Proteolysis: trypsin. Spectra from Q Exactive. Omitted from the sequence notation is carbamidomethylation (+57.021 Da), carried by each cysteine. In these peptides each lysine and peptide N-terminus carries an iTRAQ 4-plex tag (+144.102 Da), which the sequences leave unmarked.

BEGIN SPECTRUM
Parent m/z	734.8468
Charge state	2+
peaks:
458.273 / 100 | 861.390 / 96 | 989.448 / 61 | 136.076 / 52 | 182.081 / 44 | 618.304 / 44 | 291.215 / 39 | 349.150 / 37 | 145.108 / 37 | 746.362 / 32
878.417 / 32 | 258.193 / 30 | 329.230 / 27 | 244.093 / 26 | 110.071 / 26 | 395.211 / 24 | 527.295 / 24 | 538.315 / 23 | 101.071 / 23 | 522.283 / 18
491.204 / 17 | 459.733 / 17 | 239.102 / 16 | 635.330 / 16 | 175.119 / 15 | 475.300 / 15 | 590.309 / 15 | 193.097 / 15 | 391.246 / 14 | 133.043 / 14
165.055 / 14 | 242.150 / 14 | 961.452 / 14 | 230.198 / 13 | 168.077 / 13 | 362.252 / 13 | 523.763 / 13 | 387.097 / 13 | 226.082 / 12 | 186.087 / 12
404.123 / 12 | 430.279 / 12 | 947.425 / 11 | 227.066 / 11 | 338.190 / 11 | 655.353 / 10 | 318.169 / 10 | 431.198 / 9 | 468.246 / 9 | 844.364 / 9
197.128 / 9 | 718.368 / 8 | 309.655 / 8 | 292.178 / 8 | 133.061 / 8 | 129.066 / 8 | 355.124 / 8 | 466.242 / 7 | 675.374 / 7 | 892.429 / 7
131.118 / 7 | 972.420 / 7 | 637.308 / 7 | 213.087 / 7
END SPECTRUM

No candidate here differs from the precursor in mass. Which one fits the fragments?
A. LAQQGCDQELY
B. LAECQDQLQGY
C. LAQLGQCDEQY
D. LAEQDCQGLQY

B, which is LAECQDQLQGY. Matched b and y ion counts: 3 for A, 9 for B, 3 for C and 6 for D.

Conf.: near certain
Fragment ions:
b3+ 458.273
b6+ 861.390
b7+ 989.448
Imm-Y 136.076
y1+ 182.081
b4+ 618.304
y3-H2O+ 349.150
whole tag 145.108
b5+ 746.362
b1+ 258.193
b2+ 329.230
int QD 244.093
Imm-Q 101.071
y2+ 239.102
a4+ 590.309
Imm-C(cam) 133.043
int QL 242.150
a7+ 961.452
a1+ 230.198
int QG 186.087
int CQD 404.123
a3+ 430.279
b6-NH3+ 844.364
a5+ 718.368
b7-NH3+ 972.420